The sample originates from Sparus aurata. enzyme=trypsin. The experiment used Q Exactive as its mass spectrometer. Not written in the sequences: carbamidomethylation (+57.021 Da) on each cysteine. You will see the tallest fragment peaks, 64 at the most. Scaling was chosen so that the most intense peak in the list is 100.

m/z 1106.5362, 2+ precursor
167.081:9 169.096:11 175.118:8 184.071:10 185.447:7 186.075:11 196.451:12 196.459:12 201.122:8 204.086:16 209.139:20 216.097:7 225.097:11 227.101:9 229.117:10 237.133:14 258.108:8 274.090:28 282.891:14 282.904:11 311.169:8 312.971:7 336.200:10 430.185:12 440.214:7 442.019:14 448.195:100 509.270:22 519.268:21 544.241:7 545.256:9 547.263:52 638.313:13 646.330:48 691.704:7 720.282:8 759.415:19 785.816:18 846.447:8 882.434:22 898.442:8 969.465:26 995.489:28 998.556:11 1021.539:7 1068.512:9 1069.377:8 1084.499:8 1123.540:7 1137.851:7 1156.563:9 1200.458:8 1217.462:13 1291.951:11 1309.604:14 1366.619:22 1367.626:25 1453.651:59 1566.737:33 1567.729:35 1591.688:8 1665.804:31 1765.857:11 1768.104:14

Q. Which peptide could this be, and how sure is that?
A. YFHVVISGPQDSPFEGGTFK 99%

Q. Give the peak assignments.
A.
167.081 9 none
169.096 11 none
175.118 8 none
184.071 10 none
185.447 7 none
186.075 11 none
196.451 12 none
196.459 12 none
201.122 8 int IS
204.086 16 none
209.139 20 int HV-28
216.097 7 int GGT
225.097 11 none
227.101 9 none
229.117 10 none
237.133 14 int HV
258.108 8 none
274.090 28 none
282.891 14 none
282.904 11 none
311.169 8 none
312.971 7 none
336.200 10 int HVV
430.185 12 b3-18
440.214 7 none
442.019 14 none
448.195 100 b3
509.270 22 y5
519.268 21 a4
544.241 7 none
545.256 9 none
547.263 52 b4
638.313 13 y6
646.330 48 b5
691.704 7 none
720.282 8 none
759.415 19 b6
785.816 18 none
846.447 8 b7
882.434 22 y8
898.442 8 none
969.465 26 y9
995.489 28 none
998.556 11 none
1021.539 7 none
1068.512 9 none
1069.377 8 none
1084.499 8 y10
1123.540 7 none
1137.851 7 none
1156.563 9 none
1200.458 8 none
1217.462 13 none
1291.951 11 none
1309.604 14 y12
1366.619 22 y13
1367.626 25 y13 iso1
1453.651 59 y14
1566.737 33 y15
1567.729 35 y15 iso1
1591.688 8 none
1665.804 31 y16
1765.857 11 none
1768.104 14 none

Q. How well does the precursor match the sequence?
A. Theoretical m/z 1106.5391; mass error -2.6 ppm.